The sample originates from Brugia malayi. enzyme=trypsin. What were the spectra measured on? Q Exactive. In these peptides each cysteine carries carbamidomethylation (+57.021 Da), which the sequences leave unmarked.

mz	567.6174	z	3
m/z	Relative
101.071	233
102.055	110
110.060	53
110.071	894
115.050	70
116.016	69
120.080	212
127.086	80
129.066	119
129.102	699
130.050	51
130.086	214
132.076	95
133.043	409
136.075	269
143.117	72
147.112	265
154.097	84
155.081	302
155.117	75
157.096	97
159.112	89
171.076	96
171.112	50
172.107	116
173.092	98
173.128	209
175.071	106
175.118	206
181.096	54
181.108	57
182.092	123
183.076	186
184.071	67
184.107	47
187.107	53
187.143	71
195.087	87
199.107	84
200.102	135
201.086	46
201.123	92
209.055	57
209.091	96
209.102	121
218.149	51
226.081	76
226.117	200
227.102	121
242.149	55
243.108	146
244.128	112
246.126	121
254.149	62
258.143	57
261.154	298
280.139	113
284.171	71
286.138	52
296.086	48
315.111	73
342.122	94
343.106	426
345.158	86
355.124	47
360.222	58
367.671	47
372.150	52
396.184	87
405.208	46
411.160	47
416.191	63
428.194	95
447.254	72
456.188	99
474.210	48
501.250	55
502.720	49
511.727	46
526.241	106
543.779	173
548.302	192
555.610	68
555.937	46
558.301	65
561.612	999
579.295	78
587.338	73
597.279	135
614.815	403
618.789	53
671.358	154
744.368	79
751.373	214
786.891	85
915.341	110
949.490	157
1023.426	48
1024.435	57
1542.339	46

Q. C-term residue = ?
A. Lysine [K].

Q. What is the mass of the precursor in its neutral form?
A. Computed: 1699.830 Da. Method: (m/z − 1.00728) × 3.

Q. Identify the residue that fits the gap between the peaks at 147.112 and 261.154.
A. Peak-to-peak difference 114.042; matches asparagine (N), residue mass 114.043.

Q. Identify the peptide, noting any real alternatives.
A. QACIAAHGSSGITSVNK [99%]

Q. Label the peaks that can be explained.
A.
  101.071 a1
  110.071 immonium H
  129.102 y1-H2O
  130.086 y1-NH3
  133.043 immonium C(cam)
  143.117 internal-GI-CO
  147.112 y1
  159.112 internal-SV-CO
  171.112 internal-GI
  172.107 a2
  175.071 internal-SS
  181.108 internal-AH-CO
  182.092 b2-H2O
  183.076 b2-NH3
  187.107 internal-SV
  195.087 internal-HG
  200.102 b2
  209.102 internal-AH
  244.128 y2-NH3
  258.143 internal-SGI
  261.154 y2
  280.139 internal-AAH
  342.122 b3-H2O
  343.106 b3-NH3
  345.158 internal-ACI
  360.222 y3
  367.671 b7-H2O++
  396.184 b8-H2O++
  416.191 internal-ACIA
  447.254 y4
  456.188 b4-NH3
  501.250 y15+++
  511.727 b11-H2O++
  526.241 b5-H2O
  543.779 y11++
  548.302 y5
  561.612 prec-H2O+++
  579.295 y12++
  597.279 b6-H2O
  614.815 y13++
  618.789 b13-H2O++
  671.358 y14++
  751.373 y15++
  786.891 y16++
  949.490 y10
  1023.426 b11-NH3
  1024.435 b11-NH3 isotope